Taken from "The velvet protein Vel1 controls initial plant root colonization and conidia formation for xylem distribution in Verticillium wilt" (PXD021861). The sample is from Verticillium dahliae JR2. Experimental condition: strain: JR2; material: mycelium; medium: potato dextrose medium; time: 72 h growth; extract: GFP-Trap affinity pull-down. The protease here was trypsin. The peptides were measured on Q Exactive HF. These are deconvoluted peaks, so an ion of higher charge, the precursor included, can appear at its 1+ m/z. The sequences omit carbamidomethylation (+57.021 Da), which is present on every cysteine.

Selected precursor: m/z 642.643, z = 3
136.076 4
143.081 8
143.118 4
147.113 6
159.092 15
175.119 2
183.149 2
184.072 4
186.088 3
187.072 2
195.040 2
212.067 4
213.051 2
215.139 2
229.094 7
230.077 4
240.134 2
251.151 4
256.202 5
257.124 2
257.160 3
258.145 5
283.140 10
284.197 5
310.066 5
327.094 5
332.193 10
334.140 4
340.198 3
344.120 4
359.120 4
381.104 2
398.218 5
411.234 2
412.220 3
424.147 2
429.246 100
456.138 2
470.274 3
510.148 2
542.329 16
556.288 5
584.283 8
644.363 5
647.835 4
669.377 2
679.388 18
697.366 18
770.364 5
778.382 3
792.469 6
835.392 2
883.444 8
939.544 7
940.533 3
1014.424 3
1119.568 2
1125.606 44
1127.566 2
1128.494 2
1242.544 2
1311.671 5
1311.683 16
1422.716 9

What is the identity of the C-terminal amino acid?
The residue is lysine (K).

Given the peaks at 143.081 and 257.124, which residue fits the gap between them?
That is a gap of 114.043, so it matches asparagine (N) (residue mass 114.043).

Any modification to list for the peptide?
None to report.

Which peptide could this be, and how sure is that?
AANNDEWGEFLHIPGQK 99%

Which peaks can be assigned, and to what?
147.113 y1 +K
332.193 y3 +GQ
429.246 y4 +P
542.329 y5 +I
679.388 y6 +H
340.198 y6²⁺
792.469 y7 +L
939.544 y8 +F
470.274 y8²⁺
1125.606 y10 +GE
1311.683 y11 +W
778.382 y13²⁺ +DE
143.081 b2 +AA
257.124 b3 +N
257.160 y2-H2O
258.145 y2-NH3
411.234 y4-H2O
412.220 y4-NH3
647.835 y11-NH3²⁺
1422.716 y12-H2O
186.088 AN internal
187.072 GE internal
229.094 NN internal
230.077 ND internal
251.151 LH internal
283.140 PGQ internal
334.140 GEF internal
344.120 NND internal
359.120 NDE internal
398.218 FLH internal
159.092 immonium W

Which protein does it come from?
Vacuolar protein sorting-associated protein 1 (BJF96_g1301, A0A2J8E7X3), residues 218 to 234.

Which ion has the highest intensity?
m/z 429.246 is assigned as y4, that is, the last 4 residues (PGQK), charge 1+.